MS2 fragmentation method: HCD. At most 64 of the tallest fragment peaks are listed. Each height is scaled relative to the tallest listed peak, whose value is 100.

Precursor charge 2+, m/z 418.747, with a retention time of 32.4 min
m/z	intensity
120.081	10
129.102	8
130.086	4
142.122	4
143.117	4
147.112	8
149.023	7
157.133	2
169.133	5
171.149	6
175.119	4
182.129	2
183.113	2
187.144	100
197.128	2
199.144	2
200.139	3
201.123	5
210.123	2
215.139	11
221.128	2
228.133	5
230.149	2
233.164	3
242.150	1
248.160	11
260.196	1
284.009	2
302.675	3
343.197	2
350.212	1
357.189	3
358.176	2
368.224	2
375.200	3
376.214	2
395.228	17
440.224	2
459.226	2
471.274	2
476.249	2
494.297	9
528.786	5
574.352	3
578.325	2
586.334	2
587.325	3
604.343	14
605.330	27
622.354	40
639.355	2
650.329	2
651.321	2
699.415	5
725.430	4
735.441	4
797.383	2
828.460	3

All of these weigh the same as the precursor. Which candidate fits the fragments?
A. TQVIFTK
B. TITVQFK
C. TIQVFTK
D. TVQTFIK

(C)
Matching the b and y ions to the spectrum gives 5 for A, 5 for B, 9 for C and 5 for D.

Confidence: very high
Annotated peaks:
147.112  y1
248.160  y2
395.228  y3
494.297  y4
622.354  y5
735.441  y6
368.224  y6^2+
215.139  b2
343.197  b3
129.102  y1-H2O
130.086  y1-NH3
230.149  y2-H2O
604.343  y5-H2O
605.330  y5-NH3
302.675  y5-H2O^2+
197.128  b2-H2O
187.144  a2
200.139  internal QV-CO
228.133  internal QV
242.150  internal IQ
375.200  internal QVF
476.249  internal QVFT
120.081  Imm-F